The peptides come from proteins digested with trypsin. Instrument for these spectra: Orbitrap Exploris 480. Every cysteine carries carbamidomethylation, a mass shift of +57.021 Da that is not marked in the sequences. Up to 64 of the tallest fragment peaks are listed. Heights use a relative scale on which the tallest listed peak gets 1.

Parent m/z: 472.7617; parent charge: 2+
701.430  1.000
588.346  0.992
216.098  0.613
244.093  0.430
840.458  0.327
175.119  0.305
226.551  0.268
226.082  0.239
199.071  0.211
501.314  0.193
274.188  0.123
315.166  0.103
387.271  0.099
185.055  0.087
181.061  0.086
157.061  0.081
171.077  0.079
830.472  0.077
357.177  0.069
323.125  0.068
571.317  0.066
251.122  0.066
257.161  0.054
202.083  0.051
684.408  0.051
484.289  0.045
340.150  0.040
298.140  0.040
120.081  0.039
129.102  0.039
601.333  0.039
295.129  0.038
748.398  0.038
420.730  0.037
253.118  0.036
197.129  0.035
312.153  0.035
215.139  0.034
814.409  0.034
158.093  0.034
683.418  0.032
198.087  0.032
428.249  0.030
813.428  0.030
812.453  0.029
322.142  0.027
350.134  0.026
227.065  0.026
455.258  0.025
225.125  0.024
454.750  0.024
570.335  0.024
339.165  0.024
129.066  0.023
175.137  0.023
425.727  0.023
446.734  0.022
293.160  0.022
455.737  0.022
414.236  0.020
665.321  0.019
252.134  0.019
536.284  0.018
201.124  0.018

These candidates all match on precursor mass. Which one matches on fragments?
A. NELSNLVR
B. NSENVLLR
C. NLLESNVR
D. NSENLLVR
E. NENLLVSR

A (NELSNLVR). The matched b and y ions number 9 for A, 3 for B, 3 for C, 5 for D and 4 for E.

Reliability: 99%
Peak annotations:
158.093,y1-NH3
175.119,y1
201.124,internal-LS
202.083,internal-SN
216.098,a2
226.082,b2-H2O
227.065,b2-NH3
244.093,b2
257.161,y2-NH3
274.188,y2
315.166,internal-LSN
339.165,b3-H2O
340.150,b3-NH3
357.177,b3
387.271,y3
414.236,internal-SNLV
428.249,internal-LSNL
484.289,y4-NH3
501.314,y4
570.335,y5-H2O
571.317,y5-NH3
588.346,y5
683.418,y6-H2O
684.408,y6-NH3
701.430,y6
830.472,y7